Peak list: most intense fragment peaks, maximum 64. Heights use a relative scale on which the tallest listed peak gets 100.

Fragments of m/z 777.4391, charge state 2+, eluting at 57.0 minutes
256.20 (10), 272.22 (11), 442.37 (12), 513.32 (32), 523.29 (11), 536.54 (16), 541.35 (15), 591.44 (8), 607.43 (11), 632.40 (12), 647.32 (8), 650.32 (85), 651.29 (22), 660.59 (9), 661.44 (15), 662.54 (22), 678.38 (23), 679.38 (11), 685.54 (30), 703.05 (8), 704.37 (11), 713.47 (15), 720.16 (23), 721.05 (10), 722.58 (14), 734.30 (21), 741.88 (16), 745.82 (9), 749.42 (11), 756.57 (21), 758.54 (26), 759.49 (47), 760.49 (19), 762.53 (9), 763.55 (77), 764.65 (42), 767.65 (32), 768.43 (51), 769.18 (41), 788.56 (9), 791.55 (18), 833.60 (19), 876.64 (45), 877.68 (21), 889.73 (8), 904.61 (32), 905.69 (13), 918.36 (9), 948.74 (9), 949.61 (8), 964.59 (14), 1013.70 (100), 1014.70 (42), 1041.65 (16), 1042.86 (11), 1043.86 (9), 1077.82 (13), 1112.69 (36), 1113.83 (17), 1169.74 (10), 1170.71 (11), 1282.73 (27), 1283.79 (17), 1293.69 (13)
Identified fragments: 256.20 (b3), 272.22 (y2), 442.37 (b4), 513.32 (y4), 523.29 (b5-H2O), 541.35 (b5), 632.40 (y5-H2O), 650.32 (y5), 651.29 (y5 M+1), 678.38 (b6), 679.38 (b6 M+1), 685.54 (y11²⁺), 763.55 (y6), 764.65 (y6 M+1), 768.43 (precursor-H2O²⁺), 791.55 (b7), 876.64 (y7), 877.68 (y7 M+1), 904.61 (b8), 905.69 (b8 M+1), 1013.70 (y8), 1014.70 (y8 M+1), 1041.65 (b9), 1112.69 (y9), 1113.83 (y9 M+1), 1169.74 (b10), 1282.73 (b11), 1283.79 (b11 M+1)
Interpretation: PSAWVHLLHQLPR
Probability correct: 99%
Mass error: +0.6 ppm | Protein's organism: Mus musculus | Observed mass: 1552.864 Da

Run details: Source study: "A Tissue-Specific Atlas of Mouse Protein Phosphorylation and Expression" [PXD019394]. The sample material stems from Mus musculus. Part of a tissue atlas of mouse protein expression and phosphorylation across nine tissues. These runs hold brain protein expression profiled by GeLC-MS, with 12 gel slices, and testis phosphoproteome profiled by SCX fractionation and IMAC enrichment, with 12 fractions each injected twice. The sample: run type: fraction series; material: brain; extract: whole proteome, in-gel tryptic digest; fraction: 8. The digestion used trypsin. Fragmentation was carried out by CID, with LTQ Orbitrap as the instrument. Fragment m/z values are accurate only to about 0.5.